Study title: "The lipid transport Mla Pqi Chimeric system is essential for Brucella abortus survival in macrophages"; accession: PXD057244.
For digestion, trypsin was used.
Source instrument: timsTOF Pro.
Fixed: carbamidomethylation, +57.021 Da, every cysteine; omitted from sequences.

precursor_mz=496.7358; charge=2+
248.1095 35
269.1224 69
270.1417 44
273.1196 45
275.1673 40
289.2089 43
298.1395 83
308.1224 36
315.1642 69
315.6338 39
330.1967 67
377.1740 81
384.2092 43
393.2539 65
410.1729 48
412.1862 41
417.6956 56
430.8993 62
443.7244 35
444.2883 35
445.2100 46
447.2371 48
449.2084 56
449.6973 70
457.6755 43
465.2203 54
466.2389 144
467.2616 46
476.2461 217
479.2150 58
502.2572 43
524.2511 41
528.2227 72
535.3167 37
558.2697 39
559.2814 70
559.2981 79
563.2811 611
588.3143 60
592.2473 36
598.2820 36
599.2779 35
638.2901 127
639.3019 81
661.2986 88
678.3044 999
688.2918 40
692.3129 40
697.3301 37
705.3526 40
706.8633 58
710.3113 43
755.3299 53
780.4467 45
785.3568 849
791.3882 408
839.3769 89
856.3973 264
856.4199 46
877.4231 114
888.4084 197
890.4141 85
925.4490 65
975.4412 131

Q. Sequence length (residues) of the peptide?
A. 9 residues.

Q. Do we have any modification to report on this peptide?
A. The answer is no.

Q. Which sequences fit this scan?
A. NSLDSVSDR (confidence 99%)

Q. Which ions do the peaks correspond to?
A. [(377.1740, "y3"), (476.2461, "y4"), (563.2811, "y5"), (678.3044, "y6"), (791.3882, "y7"), (315.1642, "b3"), (273.1196, "y2-NH3"), (298.1395, "b3-NH3"), (412.1862, "b4-H2O"), (598.2820, "b6-H2O"), (599.2779, "b6-NH3")]
Probably mixed in: HAFGDQYR/2 at m/z 497.23, with y3 466.2389, b5 528.2227, y5 638.2901, y6 785.3568, y7 856.3973